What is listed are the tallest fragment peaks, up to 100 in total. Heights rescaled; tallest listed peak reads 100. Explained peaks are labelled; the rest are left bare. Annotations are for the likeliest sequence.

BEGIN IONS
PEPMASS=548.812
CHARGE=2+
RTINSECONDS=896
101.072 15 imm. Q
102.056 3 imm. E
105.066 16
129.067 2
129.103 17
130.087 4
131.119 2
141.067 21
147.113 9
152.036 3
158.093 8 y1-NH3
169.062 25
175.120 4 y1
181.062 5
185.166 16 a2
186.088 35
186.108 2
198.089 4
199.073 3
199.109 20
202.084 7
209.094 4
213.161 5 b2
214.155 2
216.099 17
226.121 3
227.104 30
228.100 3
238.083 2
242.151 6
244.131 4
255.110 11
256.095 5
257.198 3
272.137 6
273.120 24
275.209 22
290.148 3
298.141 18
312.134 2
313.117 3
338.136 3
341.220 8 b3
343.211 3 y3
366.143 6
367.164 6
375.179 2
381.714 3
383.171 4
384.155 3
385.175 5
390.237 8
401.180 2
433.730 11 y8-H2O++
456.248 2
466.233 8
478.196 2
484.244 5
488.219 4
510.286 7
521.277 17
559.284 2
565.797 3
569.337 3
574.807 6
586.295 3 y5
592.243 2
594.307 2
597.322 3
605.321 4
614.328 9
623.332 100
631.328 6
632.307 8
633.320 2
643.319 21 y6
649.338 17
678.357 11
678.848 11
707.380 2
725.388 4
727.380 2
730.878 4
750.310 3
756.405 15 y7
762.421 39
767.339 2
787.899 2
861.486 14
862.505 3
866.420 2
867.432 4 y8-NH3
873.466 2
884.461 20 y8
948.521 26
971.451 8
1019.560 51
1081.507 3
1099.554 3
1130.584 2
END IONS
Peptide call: VIQLGENPAR
Confidence: 99%
Mods: none; Chemical formula: C47H81N15O15; Intensity explained: 15%; Bond coverage: 6 of 9; Source protein: Exo-alpha-sialidase (DEACI_2063, A0A8S0Y4R9); Stretches of unproven order: V1-I2, E6-N7, P8-A9
Probably mixed in: ANSQPEASVLQMDKK, charge 3, m/z 549.28; its peaks: 147.11 (y1), 186.09 (b2), 273.12 (b3), 275.21 (y2), 390.24 (y3), 401.18 (b4), 521.28 (y4), 649.34 (y5), 762.42 (y6), 861.49 (y7), 948.52 (y8), 1019.56 (y9)

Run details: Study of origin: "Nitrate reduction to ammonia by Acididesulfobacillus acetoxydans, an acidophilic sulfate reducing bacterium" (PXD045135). The sample comes from Acididesulfobacillus acetoxydans. The sample: strain: DSM 29876; material: cells; medium: anoxic basal medium with glycerol and yeast extract; time: mid-exponential phase; treatment: nitrate as electron acceptor (20 mM nitrate). The digesting enzyme was trypsin. Instrument: Orbitrap Exploris 480; fragmentation: HCD.